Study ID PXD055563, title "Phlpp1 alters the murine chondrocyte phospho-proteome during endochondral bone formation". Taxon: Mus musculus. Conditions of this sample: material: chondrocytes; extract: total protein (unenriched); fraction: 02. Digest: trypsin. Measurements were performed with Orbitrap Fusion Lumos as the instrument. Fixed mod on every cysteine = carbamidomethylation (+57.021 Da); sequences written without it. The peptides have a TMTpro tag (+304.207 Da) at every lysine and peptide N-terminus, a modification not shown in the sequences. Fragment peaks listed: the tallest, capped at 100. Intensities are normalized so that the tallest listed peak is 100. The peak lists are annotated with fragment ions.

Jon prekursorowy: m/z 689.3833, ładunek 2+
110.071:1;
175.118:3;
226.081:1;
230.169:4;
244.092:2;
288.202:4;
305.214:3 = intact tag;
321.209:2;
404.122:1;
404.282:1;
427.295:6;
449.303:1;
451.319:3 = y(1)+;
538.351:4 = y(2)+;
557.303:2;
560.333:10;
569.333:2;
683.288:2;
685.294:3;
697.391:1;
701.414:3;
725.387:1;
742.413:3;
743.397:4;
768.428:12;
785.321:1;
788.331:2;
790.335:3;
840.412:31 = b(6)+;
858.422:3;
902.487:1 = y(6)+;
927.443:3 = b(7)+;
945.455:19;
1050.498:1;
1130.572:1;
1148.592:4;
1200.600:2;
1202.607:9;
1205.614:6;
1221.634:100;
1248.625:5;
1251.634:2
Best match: GNVAGDSK, carrying a sodium ion in place of a proton (+21.982 Da) at an undetermined site (confidence 35%); or none of these (confidence 65%)